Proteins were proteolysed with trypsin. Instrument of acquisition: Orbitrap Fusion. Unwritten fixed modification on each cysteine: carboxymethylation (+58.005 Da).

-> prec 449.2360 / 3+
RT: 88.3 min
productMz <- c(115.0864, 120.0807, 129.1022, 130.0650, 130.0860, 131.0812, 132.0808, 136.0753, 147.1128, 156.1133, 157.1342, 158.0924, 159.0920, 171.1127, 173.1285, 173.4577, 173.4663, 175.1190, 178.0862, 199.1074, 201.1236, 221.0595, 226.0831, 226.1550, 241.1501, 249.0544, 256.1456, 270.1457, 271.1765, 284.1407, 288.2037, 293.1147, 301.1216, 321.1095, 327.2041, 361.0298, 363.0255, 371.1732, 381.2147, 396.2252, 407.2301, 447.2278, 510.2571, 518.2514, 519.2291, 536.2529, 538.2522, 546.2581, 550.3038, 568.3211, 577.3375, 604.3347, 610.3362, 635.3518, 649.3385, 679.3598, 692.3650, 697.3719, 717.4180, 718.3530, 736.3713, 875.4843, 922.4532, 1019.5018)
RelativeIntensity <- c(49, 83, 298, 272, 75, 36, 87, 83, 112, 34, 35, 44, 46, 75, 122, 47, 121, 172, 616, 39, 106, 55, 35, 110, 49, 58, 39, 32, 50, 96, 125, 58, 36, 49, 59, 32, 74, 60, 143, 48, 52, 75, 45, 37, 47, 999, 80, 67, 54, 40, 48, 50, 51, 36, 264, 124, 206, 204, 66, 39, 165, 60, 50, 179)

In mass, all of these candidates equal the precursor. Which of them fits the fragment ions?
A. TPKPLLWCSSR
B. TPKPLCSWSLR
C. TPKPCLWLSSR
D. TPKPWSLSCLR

TPKPWSLSCLR, labeled D. How many b and y ions match? 6 for A, 7 for B, 7 for C and 12 for D.

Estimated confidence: confident
Identified fragments: 536.2529 y4, 649.3385 y5, 697.3719 b6, 1019.5018 y8, 175.1190 y1, 736.3713 y6, 288.2037 y2, 679.3598 b6-H2O, 173.1285 internal SL-CO, 226.1550 internal PK, 201.1236 internal SL, 284.1407 internal PW, 171.1127 a2, 371.1732 internal PWS, 327.2041 b3, 249.0544 internal SC, 221.0595 internal SC-CO, 407.2301 b4-NH3, 610.3362 b5, 922.4532 y7, 271.1765 y2-NH3, 519.2291 y4-NH3, 159.0920 immonium W, 510.2571 y8(2+), 158.0924 y1-NH3, 718.3530 y6-H2O, 199.1074 b2, 256.1456 internal PW-CO